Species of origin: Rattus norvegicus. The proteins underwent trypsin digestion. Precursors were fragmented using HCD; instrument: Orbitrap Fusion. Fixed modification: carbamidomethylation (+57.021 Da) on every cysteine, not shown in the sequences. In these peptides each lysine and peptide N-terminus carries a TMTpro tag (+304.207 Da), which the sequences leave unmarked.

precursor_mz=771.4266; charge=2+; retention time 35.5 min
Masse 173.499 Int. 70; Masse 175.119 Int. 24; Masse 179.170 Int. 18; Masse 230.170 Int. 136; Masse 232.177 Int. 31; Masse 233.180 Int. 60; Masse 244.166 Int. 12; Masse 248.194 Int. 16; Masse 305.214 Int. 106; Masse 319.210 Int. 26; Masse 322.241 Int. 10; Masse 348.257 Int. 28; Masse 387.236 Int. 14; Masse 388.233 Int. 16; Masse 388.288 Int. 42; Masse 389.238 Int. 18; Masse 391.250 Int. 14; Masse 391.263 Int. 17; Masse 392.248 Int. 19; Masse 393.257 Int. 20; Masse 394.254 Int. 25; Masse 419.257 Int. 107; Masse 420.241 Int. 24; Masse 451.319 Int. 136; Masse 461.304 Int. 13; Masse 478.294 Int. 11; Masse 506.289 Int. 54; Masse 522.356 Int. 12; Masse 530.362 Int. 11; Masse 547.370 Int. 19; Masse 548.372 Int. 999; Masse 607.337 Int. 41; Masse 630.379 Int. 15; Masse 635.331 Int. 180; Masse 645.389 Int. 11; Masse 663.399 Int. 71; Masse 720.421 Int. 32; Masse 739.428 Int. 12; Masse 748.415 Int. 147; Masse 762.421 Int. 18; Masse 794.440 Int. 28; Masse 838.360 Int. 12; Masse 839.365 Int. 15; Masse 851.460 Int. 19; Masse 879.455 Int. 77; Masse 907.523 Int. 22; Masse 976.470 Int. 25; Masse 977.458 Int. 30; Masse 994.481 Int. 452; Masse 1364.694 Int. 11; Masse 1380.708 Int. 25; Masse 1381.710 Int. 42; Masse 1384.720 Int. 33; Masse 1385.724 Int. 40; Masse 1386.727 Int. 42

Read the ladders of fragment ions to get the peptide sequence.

Precursor at m/z 771.4266 and 2+, hence neutral mass 1540.839 Da.

From the C-terminus, the y series, with water plus one proton (19.018) as its origin:
y1 451.319: +432.301 = K(+304.21)
y2 548.372: +97.053 = P
y3 663.399: +115.027 = D
y4 794.440: +131.041 = M
y5 907.523: +113.083 = L/I
MH+ - last y ion: 634.32 = a gap that this step does not resolve

b-ion ladder, read starting at the N-terminus, from a single proton (1.007):
b1 419.257: +418.250 = N with the terminal +304.21
b2 506.289: +87.032 = S
b3 635.331: +129.042 = E
b4 748.415: +113.084 = L/I
b5 879.455: +131.040 = M
b6 994.481: +115.026 = D
Interval from the last b ion to the full peptide (MH+ less H2O): 529.35 = a gap, perhaps K(+304.21) + P

The match is NSELMDPK (calculated mass 1540.842 Da). The ladders do not distinguish L from I.

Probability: 99%
Fragment assignments: y(1) 451.319; y(2) 548.372; y(3) 663.399; y(4) 794.440; y(5) 907.523; b(1) 419.257; b(2) 506.289; b(3) 635.331; b(4) 748.415; b(5) 879.455; b(6) 994.481; y(2)-H2O 530.362; y(3)-H2O 645.389; b(6)-H2O 976.470; b(6)-NH3 977.458; a(1) 391.263; a(2) 478.294; a(3) 607.337; a(4) 720.421; a(5) 851.460; parent-H2O++ 762.421; tag ion 305.214